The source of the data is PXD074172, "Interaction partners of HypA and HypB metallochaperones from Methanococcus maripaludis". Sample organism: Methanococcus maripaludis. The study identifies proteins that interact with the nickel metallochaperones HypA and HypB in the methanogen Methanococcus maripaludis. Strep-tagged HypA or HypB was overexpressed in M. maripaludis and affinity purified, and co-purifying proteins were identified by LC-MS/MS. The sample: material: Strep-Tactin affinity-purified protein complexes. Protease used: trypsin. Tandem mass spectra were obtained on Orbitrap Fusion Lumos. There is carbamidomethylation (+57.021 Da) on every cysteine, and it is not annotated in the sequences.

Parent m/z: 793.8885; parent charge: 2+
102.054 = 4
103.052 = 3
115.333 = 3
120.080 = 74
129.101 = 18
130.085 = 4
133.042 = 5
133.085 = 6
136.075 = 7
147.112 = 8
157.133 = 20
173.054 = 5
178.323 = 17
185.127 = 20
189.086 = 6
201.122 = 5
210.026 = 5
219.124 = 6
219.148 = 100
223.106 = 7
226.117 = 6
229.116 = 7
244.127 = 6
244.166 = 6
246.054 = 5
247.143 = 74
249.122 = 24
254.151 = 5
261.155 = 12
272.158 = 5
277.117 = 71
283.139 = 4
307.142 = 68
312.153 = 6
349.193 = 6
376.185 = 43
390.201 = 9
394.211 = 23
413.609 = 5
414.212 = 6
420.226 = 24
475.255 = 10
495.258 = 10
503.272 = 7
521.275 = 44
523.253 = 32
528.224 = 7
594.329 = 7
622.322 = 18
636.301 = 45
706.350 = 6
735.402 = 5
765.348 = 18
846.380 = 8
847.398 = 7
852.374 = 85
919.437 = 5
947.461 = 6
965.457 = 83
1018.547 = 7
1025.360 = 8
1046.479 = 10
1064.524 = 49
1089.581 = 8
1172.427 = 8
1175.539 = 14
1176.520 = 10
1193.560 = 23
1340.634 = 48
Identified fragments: 219.148 a2, 852.374 y7, 965.457 y8, 120.080 F immonium, 247.143 b2, 277.117 internal FE, 307.142 y2, 1064.524 y9, 1340.634 y11, 636.301 y5, 521.275 y4, 376.185 internal VFE, 523.253 b4, 420.226 y3, 249.122 internal FE-CO, 394.211 b3, 1193.560 y10, 765.348 y6, 622.322 b5, 129.101 y1-H2O, 495.258 a4, 475.255 internal VFEV, 147.112 y1, 229.116 internal EV, 594.329 a5, 133.042 C(cam) immonium, 201.122 internal IS, 735.402 b6, 130.085 y1-NH3, 102.054 E immonium
Sequences that fit:
#1 FVFEVISEDTICK, confident
Chemical formula: C72H111N15O23S; Monoisotopic mass: 1585.7698 Da; Precursor neutral mass: 1585.762 Da; Residues whose order the peaks leave open: F1-V2